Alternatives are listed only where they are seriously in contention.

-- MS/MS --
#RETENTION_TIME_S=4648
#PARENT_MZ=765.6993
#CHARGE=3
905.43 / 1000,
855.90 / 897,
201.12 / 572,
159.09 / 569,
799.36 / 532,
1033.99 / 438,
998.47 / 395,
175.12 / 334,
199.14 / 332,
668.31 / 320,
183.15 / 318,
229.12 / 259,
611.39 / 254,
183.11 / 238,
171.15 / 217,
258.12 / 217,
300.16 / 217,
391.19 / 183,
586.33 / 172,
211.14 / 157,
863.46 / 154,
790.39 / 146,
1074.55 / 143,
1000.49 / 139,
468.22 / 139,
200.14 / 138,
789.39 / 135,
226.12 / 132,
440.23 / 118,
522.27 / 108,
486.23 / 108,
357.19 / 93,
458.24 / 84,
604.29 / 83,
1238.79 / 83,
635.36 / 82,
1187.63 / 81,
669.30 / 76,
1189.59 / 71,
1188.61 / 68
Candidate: EVAWVIFDEIHYMRDSER
Estimated probability: 0.90
Chemical formula: C103H151N27O31S
Calculated monoisotopic mass: 2294.0790 Da
Matched intensity: 65%
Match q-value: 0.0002
Source protein: Exosome RNA helicase MTR4 (Mtrex, Q9CZU3)
Position in protein: 243-260
Precursor neutral mass: 2294.076 Da
Peak labels: 905.43: y14^2, 855.90: y13^2, 201.12: a2, 159.09: imm. W, 799.36: y12^2, 1033.99: y16^2, 998.47: y15^2, 175.12: y1, 668.31: y10^2, 229.12: b2, 258.12: int AW, 300.16: b3, 391.19: y3, 468.22: b4-H2O, 486.23: b4, 357.19: int VAW, 458.24: a4

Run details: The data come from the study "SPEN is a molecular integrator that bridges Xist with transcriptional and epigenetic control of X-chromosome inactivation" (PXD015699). The sample was obtained from Mus musculus. The sample: material: nuclear extract; extract: GFP-trap immunoprecipitate. Digestion: trypsin. Spectra from Q Exactive HF-X, fragmentation method HCD.